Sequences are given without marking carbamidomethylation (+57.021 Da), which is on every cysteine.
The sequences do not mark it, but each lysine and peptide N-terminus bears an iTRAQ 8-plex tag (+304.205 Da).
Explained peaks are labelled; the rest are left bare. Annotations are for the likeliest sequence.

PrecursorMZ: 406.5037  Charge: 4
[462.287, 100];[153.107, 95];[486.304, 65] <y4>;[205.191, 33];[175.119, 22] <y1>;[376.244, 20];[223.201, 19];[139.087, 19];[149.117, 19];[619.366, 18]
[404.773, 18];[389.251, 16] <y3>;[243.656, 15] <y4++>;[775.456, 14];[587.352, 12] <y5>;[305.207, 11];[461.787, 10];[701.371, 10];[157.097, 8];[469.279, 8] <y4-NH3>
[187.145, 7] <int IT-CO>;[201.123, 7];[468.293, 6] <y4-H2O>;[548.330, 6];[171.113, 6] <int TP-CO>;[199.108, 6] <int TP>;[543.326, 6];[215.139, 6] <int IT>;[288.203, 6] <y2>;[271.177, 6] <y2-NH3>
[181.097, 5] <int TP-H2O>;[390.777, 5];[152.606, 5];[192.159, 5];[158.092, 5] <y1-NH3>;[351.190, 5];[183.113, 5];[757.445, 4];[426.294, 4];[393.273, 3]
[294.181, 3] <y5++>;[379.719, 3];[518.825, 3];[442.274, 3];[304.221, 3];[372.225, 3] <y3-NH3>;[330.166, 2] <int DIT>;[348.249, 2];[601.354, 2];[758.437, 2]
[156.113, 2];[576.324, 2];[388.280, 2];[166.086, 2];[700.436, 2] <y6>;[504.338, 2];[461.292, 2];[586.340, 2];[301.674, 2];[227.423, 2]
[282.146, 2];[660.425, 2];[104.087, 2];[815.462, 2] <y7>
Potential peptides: {"AKDITPTLR": "very strong"}
PTMs: only the fixed ones
Chemical formula: C58[13C]14H127N19[15N]2O20
Calculated monoisotopic mass: 1621.9977 Da
Share of listed intensity explained: 29%
Bonds covered: 7 of 8
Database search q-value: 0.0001
Residues the ladder does not order: A1-K2

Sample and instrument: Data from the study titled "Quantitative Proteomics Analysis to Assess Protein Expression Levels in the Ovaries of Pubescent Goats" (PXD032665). The specimen is from Capra hircus. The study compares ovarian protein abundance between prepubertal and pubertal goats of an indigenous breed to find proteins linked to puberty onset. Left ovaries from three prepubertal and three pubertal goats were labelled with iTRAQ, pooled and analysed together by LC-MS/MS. Recorded for this sample: strain: Anhui white goat; material: ovary; itraq mix: prepubertal and pubertal ovaries. The protease used was trypsin. Instrument used: Q Exactive HF.